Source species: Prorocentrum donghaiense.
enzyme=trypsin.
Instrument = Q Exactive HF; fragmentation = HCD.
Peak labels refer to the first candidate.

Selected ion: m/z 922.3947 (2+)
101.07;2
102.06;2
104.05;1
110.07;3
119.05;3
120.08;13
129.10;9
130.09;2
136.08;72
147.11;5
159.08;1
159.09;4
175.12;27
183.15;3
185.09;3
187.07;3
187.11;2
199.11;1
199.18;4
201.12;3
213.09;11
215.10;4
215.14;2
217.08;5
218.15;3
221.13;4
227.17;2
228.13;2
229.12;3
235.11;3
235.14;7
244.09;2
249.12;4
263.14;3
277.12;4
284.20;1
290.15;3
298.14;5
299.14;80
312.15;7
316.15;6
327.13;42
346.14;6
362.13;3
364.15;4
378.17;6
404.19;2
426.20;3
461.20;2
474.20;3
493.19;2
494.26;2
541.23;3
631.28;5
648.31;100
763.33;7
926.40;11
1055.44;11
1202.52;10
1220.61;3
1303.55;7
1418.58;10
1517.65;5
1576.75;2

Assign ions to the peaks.
175.12: y1, 290.15: y2, 404.19: y3, 648.31: y5, 763.33: y6, 926.40: y7, 1055.44: y8, 1202.52: y9, 1303.55: y10, 1418.58: y11, 1517.65: y12, 327.13: b2, 426.20: b3, 541.23: b4, 631.28: y5-NH3, 299.14: a2, 185.09: int DP-CO, 187.11: int VD-CO, 213.09: int DP, 215.10: int VD, 217.08: int DT, 221.13: int TF-CO, 235.14: int YV-CO, 249.12: int TF, 263.14: int YV, 277.12: int FE, 298.14: int VDT-H2O, 316.15: int VDT, 346.14: int DTF-H2O, 364.15: int DTF, 378.17: int YVD, 474.20: int DPFN, 493.19: int DTFE, 102.06: Imm-E, 120.08: Imm-F, 136.08: Imm-Y

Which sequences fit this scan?
YYVDTFEYDPFNDR
Certainty: very high, 99%

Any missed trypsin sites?
There are none.